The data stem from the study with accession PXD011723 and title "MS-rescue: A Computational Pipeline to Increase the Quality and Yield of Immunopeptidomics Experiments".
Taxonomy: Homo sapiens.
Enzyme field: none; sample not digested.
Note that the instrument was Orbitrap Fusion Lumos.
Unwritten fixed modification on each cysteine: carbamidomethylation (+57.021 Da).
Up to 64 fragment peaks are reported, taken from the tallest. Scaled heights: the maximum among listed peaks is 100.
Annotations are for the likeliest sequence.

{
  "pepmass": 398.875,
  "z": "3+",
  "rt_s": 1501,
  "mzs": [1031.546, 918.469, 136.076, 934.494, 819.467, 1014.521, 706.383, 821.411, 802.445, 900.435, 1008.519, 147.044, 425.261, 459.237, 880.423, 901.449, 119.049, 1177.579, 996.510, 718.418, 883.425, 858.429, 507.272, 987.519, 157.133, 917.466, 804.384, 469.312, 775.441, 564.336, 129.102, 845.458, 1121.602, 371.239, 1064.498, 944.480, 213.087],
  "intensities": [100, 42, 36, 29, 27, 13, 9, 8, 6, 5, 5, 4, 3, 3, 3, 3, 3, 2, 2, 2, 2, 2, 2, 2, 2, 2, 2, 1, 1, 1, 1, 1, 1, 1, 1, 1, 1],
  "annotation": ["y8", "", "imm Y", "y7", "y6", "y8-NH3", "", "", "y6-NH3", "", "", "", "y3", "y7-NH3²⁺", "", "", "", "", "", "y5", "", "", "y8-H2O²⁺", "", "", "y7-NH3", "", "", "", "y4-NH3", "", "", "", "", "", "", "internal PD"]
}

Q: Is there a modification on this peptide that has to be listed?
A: No, none to report.

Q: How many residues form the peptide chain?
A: It contains 9 residues.

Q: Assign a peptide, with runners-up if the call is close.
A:
- YPDTHRHRL (almost certain, 99%)

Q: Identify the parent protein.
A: Catalase (CAT, P04040), residues 358 to 366 (not unique: other genes encoding it, 1).

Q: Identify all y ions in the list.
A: y3, y5, y6, y7 and y8.

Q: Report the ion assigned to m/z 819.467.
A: The peak at m/z 819.467 belongs to y6, i.e. the last 6 residues (THRHRL), charge 1+.

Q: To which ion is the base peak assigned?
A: The peak at m/z 1031.546 is y8: the last 8 residues (PDTHRHRL), charge 1+.